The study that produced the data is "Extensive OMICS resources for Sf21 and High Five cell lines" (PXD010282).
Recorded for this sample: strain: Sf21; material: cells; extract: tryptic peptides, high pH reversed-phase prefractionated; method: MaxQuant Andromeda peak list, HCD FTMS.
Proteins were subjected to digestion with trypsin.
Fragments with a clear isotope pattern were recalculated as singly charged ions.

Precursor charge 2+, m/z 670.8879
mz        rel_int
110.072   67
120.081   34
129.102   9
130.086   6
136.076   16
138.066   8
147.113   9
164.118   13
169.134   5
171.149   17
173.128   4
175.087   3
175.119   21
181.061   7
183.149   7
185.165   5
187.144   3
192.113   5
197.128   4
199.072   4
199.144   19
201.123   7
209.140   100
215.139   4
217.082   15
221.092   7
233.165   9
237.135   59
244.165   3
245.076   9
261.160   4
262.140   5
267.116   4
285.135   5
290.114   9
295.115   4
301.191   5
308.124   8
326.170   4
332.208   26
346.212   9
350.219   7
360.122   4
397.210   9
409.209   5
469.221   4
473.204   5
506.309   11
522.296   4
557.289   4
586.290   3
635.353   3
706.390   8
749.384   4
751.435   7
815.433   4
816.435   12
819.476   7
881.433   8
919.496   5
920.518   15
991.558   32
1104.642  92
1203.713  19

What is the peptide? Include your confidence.
HVIATLAEAFLR
Posterior probability: 99%

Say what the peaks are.
a_2 at 209.140 | y_10 at 1104.642 | H immonium at 110.072 | b_2 at 237.135 | F immonium at 120.081 | y_9 at 991.558 | b_3-18 at 332.208 | y_1 at 175.119 | y_11 at 1203.713 | y_8 at 920.518 | y_4 at 506.309 | internal-FL-28 at 233.165 | y_6 at 706.390 | y_7 at 819.476 | b_3 at 350.219 | internal-FL at 261.160 | internal-TL at 215.139 | internal-TL-18 at 197.128 | y_5 at 635.353 | internal-TL-28 at 187.144

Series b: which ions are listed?
b2 and b3.

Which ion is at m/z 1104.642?
Identity of m/z 1104.642: y_10 - the last 10 residues (IATLAEAFLR), charge 1+.